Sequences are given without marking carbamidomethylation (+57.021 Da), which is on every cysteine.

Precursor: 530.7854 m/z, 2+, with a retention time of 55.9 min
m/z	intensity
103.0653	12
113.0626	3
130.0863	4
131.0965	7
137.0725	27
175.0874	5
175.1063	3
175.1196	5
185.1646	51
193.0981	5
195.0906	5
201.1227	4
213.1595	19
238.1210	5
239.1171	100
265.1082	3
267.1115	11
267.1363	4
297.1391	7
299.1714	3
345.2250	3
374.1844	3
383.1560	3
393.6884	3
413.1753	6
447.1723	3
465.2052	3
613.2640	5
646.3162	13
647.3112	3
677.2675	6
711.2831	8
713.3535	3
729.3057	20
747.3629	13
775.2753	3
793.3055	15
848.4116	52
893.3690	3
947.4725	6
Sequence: IVTTGEDVAR
P(correct): 99%
Other candidates: -
PTMs: none; Mass error: +0.2 ppm; Matched intensity: 36%; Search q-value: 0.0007; Protein match: Uncharacterized protein (LOC112285486, A9T8N7); Position in protein: 120-129; Organism: Physcomitrium patens; Observed mass: 1059.556 Da
Identified fragments:
mz,ion
848.4116,y8
185.1646,a2
213.1595,b2
747.3629,y7
646.3162,y6
947.4725,y9
175.1196,y1
374.1844,y7²⁺
345.2250,y3

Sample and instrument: The origin of the sample is Physcomitrium patens. Sample conditions: material: protonema; treatment: low light; mixed genotypes: wild type background (plastid roGFP2 sensor line) and gr1 knockout. The digesting enzyme was trypsin. Acquisition details: instrument Q Exactive, fragmentation HCD.